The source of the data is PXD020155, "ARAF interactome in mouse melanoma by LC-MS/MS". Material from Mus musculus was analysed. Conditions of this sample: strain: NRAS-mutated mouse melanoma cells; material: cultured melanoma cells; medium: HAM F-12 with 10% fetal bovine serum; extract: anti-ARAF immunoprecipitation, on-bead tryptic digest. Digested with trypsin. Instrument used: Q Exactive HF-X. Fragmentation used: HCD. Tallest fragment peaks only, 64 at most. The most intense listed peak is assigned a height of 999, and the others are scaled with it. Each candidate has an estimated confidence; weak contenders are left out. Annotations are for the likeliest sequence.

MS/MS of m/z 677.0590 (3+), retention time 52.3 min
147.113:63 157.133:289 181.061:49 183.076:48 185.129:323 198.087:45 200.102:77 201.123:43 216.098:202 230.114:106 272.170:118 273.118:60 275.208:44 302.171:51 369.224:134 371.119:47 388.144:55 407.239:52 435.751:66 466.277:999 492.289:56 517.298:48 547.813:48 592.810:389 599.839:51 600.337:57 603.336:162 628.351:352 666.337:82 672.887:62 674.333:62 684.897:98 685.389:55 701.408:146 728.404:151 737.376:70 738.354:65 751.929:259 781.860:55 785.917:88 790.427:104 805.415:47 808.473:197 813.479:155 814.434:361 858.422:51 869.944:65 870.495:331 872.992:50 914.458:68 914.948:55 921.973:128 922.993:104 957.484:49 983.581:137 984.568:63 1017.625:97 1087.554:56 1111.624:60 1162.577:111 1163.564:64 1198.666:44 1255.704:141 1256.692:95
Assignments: 147.113 -> y1 +K | 275.208 -> y2 +K | 1017.625 -> y8 | 701.408 -> y12(2+) | 751.929 -> y13(2+) +T | 808.473 -> y14(2+) +L | 185.129 -> b2 +LA | 685.389 -> b7 | 157.133 -> a2
Best candidate: LATQLTGPVMPIRNVYKK (0.90)
Modifications: none | Theoretical neutral mass: 2028.1554 Da | Precursor error: -0.1 ppm | Bonds covered: 8 of 17 | Protein match: Large ribosomal subunit protein eL13 (Rpl13, P47963) | Residues: 146-163
Likely also present: LASQGDSIGSQLGPIHPPPR (3+, m/z 676.36): 272.170 -> y2 | 369.224 -> y3 | 466.277 -> y4 | 603.336 -> y5 | 813.479 -> y7 | 870.495 -> y8 | 983.581 -> y9 | 1198.666 -> y11